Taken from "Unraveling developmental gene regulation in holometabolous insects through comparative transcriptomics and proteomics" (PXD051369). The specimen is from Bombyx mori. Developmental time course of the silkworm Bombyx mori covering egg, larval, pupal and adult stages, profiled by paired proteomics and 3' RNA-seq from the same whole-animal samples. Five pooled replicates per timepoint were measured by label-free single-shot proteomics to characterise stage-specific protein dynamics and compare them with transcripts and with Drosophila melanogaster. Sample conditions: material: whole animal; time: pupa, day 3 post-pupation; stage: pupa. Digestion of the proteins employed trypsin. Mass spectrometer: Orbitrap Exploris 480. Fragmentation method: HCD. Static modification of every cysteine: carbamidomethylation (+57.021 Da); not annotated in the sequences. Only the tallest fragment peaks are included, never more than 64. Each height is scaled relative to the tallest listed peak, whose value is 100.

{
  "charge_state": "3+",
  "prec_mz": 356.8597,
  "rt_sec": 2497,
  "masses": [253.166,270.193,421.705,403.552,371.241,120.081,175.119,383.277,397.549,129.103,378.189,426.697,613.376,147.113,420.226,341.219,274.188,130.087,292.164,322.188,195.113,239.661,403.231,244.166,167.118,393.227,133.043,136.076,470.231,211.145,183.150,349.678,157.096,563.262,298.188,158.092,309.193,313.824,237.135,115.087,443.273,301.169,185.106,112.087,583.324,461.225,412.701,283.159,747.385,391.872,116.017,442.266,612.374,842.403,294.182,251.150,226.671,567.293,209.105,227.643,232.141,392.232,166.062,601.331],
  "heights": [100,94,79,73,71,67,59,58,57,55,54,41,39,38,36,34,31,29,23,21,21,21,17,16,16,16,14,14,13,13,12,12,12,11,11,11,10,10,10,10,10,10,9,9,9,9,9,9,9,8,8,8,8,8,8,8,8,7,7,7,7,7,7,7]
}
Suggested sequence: ALHALCEVR
How sure: fairly confident, 90%
Other possibilities: nothing close
Mods: only the fixed ones
Chemical formula: C45H77N15O13S
Theoretical neutral mass: 1067.5546 Da
Backbone bonds with an ion: 6 of 8
Measured neutral mass: 1067.557 Da
Fragment assignments:
y1: 175.119
y2: 274.188
y3: 403.231
y4: 563.262
y6: 747.385
b3: 322.188
b4: 393.227
y1-NH3: 158.092
b2-H2O: 167.118
R-NH3 immonium: 112.087
C(cam) immonium: 133.043